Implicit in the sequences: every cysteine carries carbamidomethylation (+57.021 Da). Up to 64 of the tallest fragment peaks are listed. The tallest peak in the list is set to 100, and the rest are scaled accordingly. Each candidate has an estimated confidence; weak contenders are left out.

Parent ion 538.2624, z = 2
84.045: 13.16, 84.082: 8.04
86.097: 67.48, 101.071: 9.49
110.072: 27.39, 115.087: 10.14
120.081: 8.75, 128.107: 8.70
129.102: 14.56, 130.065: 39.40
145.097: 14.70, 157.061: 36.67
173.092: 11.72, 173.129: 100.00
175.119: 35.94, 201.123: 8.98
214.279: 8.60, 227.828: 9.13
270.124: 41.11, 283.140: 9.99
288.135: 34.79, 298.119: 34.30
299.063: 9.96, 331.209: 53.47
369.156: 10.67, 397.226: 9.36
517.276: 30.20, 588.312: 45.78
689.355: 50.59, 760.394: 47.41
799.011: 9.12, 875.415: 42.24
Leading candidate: EWATAADGVR
Assignment confidence: almost certain
Modified residues: none
Molecular formula: C46H70N14O16
Calculated mass: 1074.5094 Da
Mass error: +0.8 ppm
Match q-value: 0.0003
Precursor neutral mass: 1074.510 Da
Explained peaks:
imm(E-H2O) 84.05
y1 175.12
a2 288.14
b2-H2O 298.12
y3 331.21
b3-H2O 369.16
y5 517.28
y6 588.31
y7 689.36
y8 760.39

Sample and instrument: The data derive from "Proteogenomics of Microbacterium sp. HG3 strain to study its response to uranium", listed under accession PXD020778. organism=Microbacterium sp. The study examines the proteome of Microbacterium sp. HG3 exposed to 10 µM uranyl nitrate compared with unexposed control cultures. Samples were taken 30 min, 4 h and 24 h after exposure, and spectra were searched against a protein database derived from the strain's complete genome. Proteins were separated by SDS-PAGE, gel bands were excised and digested with trypsin, and peptides were analysed by nanoLC-MS/MS with a 180-min gradient on a Q Exactive HF. The sample: strain: HG3. Enzymatic digestion was performed using trypsin. Recorded on Q Exactive HF.